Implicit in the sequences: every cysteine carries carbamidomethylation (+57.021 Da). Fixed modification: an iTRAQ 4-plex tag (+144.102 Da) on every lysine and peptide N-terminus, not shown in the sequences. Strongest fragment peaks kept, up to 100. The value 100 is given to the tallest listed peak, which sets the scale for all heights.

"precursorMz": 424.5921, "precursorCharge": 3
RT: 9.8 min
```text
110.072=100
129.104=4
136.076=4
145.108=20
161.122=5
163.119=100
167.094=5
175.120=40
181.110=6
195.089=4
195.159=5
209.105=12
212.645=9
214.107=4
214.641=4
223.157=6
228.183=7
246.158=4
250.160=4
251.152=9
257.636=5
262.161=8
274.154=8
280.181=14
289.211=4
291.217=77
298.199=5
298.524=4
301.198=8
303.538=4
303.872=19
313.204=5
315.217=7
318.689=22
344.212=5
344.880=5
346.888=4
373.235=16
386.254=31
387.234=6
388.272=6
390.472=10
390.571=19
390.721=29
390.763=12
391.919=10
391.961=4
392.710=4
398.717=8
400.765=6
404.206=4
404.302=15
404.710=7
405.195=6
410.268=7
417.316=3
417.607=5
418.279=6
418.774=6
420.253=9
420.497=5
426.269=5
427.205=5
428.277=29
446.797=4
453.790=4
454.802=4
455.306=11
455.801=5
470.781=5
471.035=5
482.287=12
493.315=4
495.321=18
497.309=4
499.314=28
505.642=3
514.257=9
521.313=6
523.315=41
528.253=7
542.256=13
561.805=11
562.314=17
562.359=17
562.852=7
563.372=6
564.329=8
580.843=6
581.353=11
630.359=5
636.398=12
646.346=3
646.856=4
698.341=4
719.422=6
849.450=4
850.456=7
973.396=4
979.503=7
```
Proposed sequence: GLAHLHAHK - 99%
Elemental formula: C52[13C]6H94N18[15N]2O12; Calculated monoisotopic mass: 1270.7502 Da; Explained intensity: 35%; Cleavages seen: 7 of 8; From protein: Misshapen-like kinase 1 (MINK1, Q8N4C8); Species: Homo sapiens; Precursor neutral mass: 1270.754 Da; Stretches of unproven order: G1-L2
Annotation: imm H at 110.072, y2++ at 214.641, y3++ at 250.160, b4++ at 262.161, y1 at 291.217, b2 at 315.217, y4++ at 318.689, b3 at 386.254, b6++ at 387.234, y2-H2O at 410.268, y2 at 428.277, y3-NH3 at 482.287, a4 at 495.321, y3 at 499.314, b4 at 523.315, b5 at 636.398

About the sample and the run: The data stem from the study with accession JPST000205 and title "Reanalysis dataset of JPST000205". Derived from Homo sapiens. Recorded for this sample: strain: HCT116; material: cells; health: colorectal cancer; itraq mix: metastatic clone (116, 117) vs non-metastatic parent clone (114, 115). Protease for the digest: trypsin. Instrument = LTQ Orbitrap Velos.